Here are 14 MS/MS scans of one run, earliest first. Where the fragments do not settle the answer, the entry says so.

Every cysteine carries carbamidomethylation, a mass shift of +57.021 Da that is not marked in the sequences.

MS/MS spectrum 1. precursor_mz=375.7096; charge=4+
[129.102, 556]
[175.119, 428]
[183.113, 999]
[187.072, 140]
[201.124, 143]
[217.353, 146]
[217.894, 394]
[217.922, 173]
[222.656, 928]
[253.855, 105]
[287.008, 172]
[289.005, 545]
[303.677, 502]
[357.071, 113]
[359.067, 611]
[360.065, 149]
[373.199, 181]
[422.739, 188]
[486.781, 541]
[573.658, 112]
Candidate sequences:
- EVDAIKVEGDLRR (0.90)
Matched peaks:
y1: 175.119
a2: 201.124
y3^2+: 222.656
y6^2+: 373.199
y7^2+: 422.739
y8^2+: 486.781

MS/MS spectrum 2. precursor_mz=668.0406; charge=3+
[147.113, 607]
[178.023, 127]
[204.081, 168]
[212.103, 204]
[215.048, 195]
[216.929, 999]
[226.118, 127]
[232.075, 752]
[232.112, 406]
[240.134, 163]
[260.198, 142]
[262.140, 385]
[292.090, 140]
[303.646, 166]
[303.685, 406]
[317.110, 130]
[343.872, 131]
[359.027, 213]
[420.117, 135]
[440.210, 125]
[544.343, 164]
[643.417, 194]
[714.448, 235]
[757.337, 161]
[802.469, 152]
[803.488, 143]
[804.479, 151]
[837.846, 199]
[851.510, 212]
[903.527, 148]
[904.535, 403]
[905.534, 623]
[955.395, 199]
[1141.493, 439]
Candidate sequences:
- NPDLVNKEAVAHAVGVGAIK (0.90)
Matched peaks:
y1: 147.113
b2: 212.103
y2: 260.198
b4: 440.210
y6: 544.343
y7: 643.417
y8: 714.448
y9: 851.510
y10-17: 905.534

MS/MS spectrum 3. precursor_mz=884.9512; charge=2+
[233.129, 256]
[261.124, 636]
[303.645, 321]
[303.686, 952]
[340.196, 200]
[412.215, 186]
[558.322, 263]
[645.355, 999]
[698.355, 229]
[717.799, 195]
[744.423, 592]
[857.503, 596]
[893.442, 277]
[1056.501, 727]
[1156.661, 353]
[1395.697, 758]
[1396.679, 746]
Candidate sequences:
- YPLPNKYFTENQVR (0.90)
Matched peaks:
a2: 233.129
b2: 261.124
internal PNK: 340.196
y11^2+: 698.355
y7: 893.442
y8: 1056.501
y11: 1395.697

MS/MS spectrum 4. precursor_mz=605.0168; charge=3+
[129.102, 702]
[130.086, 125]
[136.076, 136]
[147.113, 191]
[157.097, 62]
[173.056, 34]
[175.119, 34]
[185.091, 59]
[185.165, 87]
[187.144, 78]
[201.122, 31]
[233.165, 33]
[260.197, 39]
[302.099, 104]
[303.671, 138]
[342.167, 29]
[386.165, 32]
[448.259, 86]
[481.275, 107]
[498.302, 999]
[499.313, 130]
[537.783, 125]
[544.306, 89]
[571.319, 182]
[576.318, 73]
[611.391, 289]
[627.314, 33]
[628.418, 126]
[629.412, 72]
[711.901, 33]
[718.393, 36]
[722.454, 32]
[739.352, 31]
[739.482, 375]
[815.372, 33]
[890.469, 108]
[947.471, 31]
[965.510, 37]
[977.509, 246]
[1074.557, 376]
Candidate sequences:
- RLLDIKPSSNLQGMIK (0.99)
Matched peaks:
y1-18: 129.102
y1-17: 130.086
y1: 147.113
internal PS-28: 157.097
internal PS: 185.091
y2: 260.197
internal PSSN: 386.165
y4: 448.259
b4-17: 481.275
b4: 498.302
y10^2+: 537.783
y5: 576.318
b5: 611.391
b13^2+: 711.901
b6-17: 722.454
b6: 739.482
y8: 890.469
y9: 977.509
y10: 1074.557

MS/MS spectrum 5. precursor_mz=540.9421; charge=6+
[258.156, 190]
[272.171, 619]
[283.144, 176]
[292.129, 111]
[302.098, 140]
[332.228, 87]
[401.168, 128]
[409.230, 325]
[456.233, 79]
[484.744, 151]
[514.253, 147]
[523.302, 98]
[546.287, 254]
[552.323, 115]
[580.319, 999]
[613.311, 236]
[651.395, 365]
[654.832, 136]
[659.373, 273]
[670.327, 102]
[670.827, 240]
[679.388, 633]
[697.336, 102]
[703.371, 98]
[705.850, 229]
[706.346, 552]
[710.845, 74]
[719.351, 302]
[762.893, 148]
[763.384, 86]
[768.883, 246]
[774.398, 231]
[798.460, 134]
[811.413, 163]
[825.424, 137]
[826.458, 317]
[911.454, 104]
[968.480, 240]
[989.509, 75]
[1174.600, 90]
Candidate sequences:
- MITSKDNLTLIFVHACGVGNWMWYKQK (0.60)
Matched peaks:
y10^2+: 670.327

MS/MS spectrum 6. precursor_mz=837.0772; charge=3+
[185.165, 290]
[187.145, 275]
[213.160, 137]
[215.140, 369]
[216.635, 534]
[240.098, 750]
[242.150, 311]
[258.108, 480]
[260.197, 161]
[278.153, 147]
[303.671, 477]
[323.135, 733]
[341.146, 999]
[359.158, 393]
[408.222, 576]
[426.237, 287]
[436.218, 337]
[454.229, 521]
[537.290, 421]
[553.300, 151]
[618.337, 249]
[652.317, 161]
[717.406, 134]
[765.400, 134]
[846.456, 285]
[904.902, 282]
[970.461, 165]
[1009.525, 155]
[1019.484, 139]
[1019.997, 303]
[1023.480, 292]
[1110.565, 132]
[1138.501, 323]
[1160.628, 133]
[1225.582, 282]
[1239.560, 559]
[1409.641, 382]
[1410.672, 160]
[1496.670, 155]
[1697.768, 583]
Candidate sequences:
- EQTIVIQSNSGLTDEEIDKMMK (0.99)
Matched peaks:
internal IV-28: 185.165
internal TI-28: 187.145
internal IV: 213.160
internal TI: 215.140
b2-18: 240.098
internal IQ: 242.150
b2: 258.108
y2: 278.153
b3-18: 341.146
b3: 359.158
b4-18: 454.229
y4: 537.290
b5-18: 553.300
y5: 652.317
y6: 765.400
y16-17^2+: 904.902
y18^2+: 1019.484
y8: 1023.480
y9: 1138.501
y10: 1239.560
y12: 1409.641
y13: 1496.670
y15: 1697.768

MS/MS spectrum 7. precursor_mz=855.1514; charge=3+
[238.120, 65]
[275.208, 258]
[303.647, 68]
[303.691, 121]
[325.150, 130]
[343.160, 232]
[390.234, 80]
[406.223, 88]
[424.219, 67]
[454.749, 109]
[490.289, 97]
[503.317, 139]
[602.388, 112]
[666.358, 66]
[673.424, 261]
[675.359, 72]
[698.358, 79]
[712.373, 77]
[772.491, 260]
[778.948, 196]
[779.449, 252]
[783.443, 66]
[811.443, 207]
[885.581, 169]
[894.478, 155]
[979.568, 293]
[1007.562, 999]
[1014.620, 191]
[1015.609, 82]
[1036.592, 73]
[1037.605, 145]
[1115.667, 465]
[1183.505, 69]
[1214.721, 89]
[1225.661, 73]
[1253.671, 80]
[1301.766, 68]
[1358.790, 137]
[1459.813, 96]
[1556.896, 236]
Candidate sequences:
- LDGAAQRVPVPTGSVTELVAVLDKK (0.99)
Matched peaks:
y2: 275.208
internal PTGS: 343.160
y3: 390.234
b8^2+: 406.223
b9^2+: 454.749
y4: 503.317
y5: 602.388
b14-18^2+: 666.358
y6: 673.424
b14^2+: 675.359
b7: 712.373
y7: 772.491
y15^2+: 778.948
y15^2+ isotope: 779.449
a8: 783.443
b8: 811.443
y8: 885.581
a10: 979.568
b10: 1007.562
y9: 1014.620
y10: 1115.667
y11: 1214.721
y12: 1301.766
y13: 1358.790
y15: 1556.896

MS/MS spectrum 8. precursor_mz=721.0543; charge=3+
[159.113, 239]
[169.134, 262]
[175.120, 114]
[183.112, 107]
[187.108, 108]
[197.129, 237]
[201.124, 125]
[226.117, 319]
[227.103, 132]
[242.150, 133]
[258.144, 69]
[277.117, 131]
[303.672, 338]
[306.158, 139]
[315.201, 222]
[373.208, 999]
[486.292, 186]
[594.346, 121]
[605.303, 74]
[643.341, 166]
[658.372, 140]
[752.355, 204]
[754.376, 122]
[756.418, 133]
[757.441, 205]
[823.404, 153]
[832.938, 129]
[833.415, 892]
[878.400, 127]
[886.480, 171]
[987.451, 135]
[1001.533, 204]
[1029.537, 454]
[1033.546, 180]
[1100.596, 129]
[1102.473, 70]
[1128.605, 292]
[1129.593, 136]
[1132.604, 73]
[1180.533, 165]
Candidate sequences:
- VRYADDIPVVFEVTAIPEK (0.99)
Matched peaks:
internal PV-28: 169.134
internal VT-18: 183.112
y3^2+: 187.108
internal PV: 197.129
internal VT: 201.124
internal PE: 227.103
y2-18: 258.144
internal FE: 277.117
y3: 373.208
y4: 486.292
b5: 605.303
y6: 658.372
y7: 757.441
b7: 833.415
y8: 886.480
a9: 1001.533
b9: 1029.537
y9: 1033.546
b10: 1128.605
y10: 1132.604

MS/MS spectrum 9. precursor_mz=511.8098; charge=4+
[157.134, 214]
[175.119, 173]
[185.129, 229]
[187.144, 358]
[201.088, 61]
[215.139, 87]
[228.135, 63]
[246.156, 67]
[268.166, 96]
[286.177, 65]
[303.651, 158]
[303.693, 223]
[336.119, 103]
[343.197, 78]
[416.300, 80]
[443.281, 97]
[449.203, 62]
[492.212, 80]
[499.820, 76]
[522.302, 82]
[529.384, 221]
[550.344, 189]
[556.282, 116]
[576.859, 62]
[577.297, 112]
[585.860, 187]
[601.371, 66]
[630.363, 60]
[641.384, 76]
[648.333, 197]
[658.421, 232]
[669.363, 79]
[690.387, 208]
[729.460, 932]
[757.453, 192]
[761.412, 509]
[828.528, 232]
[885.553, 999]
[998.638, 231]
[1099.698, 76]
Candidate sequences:
- LKGDYLAIATLGVAEIIRK (0.99)
Matched peaks:
internal LA-28: 157.134
internal LA: 185.129
internal TL-28: 187.144
internal AE: 201.088
internal TL: 215.139
internal GVA: 228.135
internal IAT-18: 268.166
internal IAT: 286.177
internal GDY: 336.119
internal ATLG: 343.197
y3: 416.300
y8^2+: 443.281
internal GDYL: 449.203
y9^2+: 499.820
y4: 529.384
y10^2+: 550.344
y11-18^2+: 576.859
b5: 577.297
y11^2+: 585.860
y5: 658.421
b6: 690.387
y6: 729.460
b7: 761.412
y7: 828.528
y8: 885.553
y9: 998.638
y10: 1099.698

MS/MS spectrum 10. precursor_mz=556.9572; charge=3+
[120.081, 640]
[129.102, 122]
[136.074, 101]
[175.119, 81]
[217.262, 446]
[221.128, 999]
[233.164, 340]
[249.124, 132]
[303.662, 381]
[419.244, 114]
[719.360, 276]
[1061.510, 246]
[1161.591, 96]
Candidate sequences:
- TFFLVDNLYHLMR (0.90)
Matched peaks:
immonium F: 120.081
immonium Y: 136.074
y1: 175.119
a2: 221.128
b2: 249.124
y3: 419.244
y5: 719.360
y8: 1061.510

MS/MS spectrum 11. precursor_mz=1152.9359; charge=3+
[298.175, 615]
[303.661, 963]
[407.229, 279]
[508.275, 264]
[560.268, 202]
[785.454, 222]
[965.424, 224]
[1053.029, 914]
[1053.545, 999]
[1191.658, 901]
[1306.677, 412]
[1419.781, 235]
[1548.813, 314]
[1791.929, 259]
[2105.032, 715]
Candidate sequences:
- TTLFNLLTGVYEPSEGSVELDGTLLNGKTPYK (0.90)
Matched peaks:
b3-18: 298.175
y3: 407.229
y4: 508.275
b5-17: 560.268
b7-18: 785.454
y20^2+: 1053.029
y11: 1191.658
y12: 1306.677
y13: 1419.781
y14: 1548.813
y17: 1791.929
y20: 2105.032

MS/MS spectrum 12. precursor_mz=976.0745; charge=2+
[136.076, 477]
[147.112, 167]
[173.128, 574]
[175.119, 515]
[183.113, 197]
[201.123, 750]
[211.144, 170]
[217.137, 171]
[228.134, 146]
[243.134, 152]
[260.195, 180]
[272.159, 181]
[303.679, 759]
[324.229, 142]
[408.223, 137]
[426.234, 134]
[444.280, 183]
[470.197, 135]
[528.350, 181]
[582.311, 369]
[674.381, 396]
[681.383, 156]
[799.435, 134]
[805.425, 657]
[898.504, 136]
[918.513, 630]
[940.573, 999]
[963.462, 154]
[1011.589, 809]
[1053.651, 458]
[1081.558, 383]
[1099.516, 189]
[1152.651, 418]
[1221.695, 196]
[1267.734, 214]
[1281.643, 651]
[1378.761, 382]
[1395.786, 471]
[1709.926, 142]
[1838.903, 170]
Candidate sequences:
- KISNIQDVLPLLEEVLK (0.90)
Matched peaks:
y1: 147.112
y2: 260.195
internal LPL: 324.229
b4-17: 426.234
internal PLLEE: 582.311
internal PLLEEV: 681.383
b7: 799.435
b8: 898.504
y8: 940.573
b9: 1011.589
y9: 1053.651
y11: 1267.734
y12-17: 1378.761
y12: 1395.786

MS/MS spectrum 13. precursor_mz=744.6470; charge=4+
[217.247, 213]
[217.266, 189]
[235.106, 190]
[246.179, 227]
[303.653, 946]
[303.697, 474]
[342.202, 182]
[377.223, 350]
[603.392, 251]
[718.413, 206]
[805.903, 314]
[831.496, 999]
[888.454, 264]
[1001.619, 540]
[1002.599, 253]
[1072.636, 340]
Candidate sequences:
- QKGEQLRLEDLCASFQAAVLDILMVK (0.90)
Matched peaks:
internal SF: 235.106
y2: 246.179
internal LDI: 342.202
y3: 377.223
y5: 603.392
y6: 718.413
b14-18^2+: 805.903
y7: 831.496
b15^2+: 888.454
y9: 1001.619
y10: 1072.636

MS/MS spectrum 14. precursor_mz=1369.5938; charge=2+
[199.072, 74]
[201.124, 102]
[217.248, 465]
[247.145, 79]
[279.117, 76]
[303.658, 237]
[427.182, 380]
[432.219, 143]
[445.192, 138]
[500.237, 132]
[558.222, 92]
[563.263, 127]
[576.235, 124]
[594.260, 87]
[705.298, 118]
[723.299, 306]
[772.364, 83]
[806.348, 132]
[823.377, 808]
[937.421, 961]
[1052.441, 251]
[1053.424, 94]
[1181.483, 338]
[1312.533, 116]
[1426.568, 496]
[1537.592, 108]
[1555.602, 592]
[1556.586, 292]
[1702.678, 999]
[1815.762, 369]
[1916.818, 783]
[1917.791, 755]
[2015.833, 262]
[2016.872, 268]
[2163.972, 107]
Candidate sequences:
- EVTDMFVTLFENMEDNPYMQER (0.99)
Matched peaks:
a2: 201.124
internal FV: 247.145
internal MF: 279.117
b4-18: 427.182
y3: 432.219
b4: 445.192
b5-18: 558.222
y4: 563.263
b5: 576.235
b6-18: 705.298
b6: 723.299
y6-17: 806.348
y6: 823.377
y7: 937.421
y8: 1052.441
y9: 1181.483
y10: 1312.533
y11: 1426.568
y12-18: 1537.592
y12: 1555.602
y13: 1702.678
y14: 1815.762
y15: 1916.818

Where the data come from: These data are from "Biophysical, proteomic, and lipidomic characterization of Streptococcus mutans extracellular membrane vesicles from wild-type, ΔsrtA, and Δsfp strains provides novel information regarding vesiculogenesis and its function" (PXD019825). The sample was sourced from Streptococcus mutans serotype C. Experimental condition: material: cytoplasmic membrane; medium: Terleckyj defined medium; genotype: wild type. Proteolysis: trypsin. Analysis was carried out on Q Exactive HF.